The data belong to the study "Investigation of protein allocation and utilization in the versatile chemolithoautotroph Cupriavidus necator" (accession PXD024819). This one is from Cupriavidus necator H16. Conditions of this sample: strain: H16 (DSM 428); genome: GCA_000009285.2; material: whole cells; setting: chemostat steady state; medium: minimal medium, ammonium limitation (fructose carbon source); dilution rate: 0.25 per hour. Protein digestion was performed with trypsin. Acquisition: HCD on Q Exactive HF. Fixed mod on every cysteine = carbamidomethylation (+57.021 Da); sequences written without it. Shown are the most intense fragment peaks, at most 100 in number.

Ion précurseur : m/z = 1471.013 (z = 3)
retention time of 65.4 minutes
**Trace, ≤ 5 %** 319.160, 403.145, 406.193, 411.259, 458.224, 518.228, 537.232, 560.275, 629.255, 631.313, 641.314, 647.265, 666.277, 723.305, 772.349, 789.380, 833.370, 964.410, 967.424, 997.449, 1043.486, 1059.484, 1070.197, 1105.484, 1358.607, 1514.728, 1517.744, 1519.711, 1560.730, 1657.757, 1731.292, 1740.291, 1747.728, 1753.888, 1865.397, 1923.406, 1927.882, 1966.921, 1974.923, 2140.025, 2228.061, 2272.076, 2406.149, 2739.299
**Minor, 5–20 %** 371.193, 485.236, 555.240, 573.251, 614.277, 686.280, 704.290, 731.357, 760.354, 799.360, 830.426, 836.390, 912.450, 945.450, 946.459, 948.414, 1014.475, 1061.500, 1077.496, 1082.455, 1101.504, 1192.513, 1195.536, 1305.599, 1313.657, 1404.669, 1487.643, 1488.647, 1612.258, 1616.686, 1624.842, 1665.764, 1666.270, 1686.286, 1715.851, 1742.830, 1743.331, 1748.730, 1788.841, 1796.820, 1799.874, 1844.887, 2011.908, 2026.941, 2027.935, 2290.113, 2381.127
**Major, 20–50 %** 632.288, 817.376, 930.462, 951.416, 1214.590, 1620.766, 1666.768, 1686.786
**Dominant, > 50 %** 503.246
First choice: GIEASDMLLM[Oxidation]PDPNTANVDPFYEEP[Oxidation]TLVLTCDVVEPSDGK (prob. 0.20); GIEASDMLLM[Oxidation]P[Oxidation]DPNTANVDPFYEEPTLVLTCDVVEPSDGK (prob. 0.20); GIEASDMLLM[Oxidation]PDP[Oxidation]NTANVDPFYEEPTLVLTCDVVEPSDGK (prob. 0.20); GIEASDMLLM[Oxidation]PDPNTANVDP[Oxidation]FYEEPTLVLTCDVVEPSDGK (prob. 0.20)
From protein: Glutamine synthetase (BJN34_11900, A0A1U9UPR5); Taxon: Cupriavidus necator; Observed mass: 4410.017 Da
Explained peaks under the best match:
y(3) 319.160
y(4) 406.193
y(5) 503.246
y(6) 632.288
y(7) 731.357
y(8) 830.426
y(9) 945.450
y(10) 1105.484
b(4) 371.193
b(5) 458.224
b(6) 573.251
b(7) 704.290
b(8) 817.376
b(9) 930.462
b(10) 1077.496
y(5)-H2O 485.236
y(6)-H2O 614.277
y(14)-NH3 1514.728
y(36)-H2O(2+) 2011.908
b(6)-H2O 555.240
b(7)-H2O 686.280
b(8)-H2O 799.360
b(9)-H2O 912.450
b(10)-H2O 1059.484
a(8) 789.380
internal-EASD 403.145
internal-PFYE 537.232
internal-PFYEE 666.277
y(9) isotope 946.459